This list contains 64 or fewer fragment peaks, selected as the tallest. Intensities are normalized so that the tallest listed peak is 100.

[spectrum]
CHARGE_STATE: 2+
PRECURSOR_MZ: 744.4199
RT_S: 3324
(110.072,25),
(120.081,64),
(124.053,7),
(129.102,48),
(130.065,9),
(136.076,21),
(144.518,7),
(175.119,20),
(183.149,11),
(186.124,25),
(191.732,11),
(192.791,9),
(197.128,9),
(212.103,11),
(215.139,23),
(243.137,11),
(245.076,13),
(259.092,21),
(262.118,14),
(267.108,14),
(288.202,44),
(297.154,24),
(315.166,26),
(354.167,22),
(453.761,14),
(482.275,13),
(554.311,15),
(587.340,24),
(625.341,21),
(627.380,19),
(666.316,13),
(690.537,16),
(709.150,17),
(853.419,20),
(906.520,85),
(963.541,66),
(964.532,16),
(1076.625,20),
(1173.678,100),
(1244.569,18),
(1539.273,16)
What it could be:
* GKEPLGPALAHELR [0.99]
Mods: none
Bond coverage: 9 of 13
Source protein: Methanethiol oxidase (SELENBP1, Q13228)
Residues the ladder does not order: G1-K2, P7-L9, H11-E12
Explained peaks:
H immonium	110.072
y(1)	175.119
b(2)	186.124
EL-CO internal	215.139
EL internal	243.137
HE internal	267.108
y(2)	288.202
b(3)-H2O	297.154
b(3)	315.166
y(8)²⁺	453.761
y(9)²⁺	482.275
y(4)	554.311
y(11)²⁺	587.340
y(5)	625.341
y(8)	906.520
y(9)	963.541
y(10)	1076.625
y(11)	1173.678

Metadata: Organism(s): Homo sapiens. Precursor fragmentation: HCD.